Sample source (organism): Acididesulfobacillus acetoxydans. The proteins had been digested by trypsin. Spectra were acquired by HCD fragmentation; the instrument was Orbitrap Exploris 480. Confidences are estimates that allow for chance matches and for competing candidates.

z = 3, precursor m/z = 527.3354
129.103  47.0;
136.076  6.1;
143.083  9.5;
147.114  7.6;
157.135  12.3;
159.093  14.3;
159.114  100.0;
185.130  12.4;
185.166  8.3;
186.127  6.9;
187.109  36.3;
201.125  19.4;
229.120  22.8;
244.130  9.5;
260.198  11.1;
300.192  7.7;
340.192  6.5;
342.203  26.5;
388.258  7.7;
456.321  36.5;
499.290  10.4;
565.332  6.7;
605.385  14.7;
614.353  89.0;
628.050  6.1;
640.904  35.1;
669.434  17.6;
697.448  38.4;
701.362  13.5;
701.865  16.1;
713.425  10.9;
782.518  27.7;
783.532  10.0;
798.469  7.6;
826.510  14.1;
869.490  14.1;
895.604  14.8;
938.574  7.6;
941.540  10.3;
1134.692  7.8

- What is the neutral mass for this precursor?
  Neutral mass = 3 × (m/z − 1.00728) = 1578.984 Da.

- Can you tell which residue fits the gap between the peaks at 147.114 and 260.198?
  Here the gap is 113.084, a match for leucine or isoleucine (L/I) with its residue mass of 113.084.

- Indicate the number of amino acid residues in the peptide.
  Residue count: 15.

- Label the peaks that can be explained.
  - 147.114: y1
- 260.198: y2
- 456.321: y4
- 669.434: y6
- 782.518: y7
- 895.604: y8
- 605.385: y11++
- 640.904: y12++
- 697.448: y13++
- 187.109: b2
- 300.192: b3
- 798.469: b8
- 129.103: y1-H2O
- 159.114: a2
- 143.083: internal AA
- 157.135: internal LA-CO
- 185.130: internal LA
- 244.130: internal DK

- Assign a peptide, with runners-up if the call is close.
  SVLAADKIINVPVLK
Estimated confidence: secure, 99%
Looks chimeric with: LDLVPELAGK, charge 2, m/z 527.81; its peaks: b2 229.120, b3 342.203, y4 388.258, y6 614.353, y7 713.425, y8 826.510, y9 941.540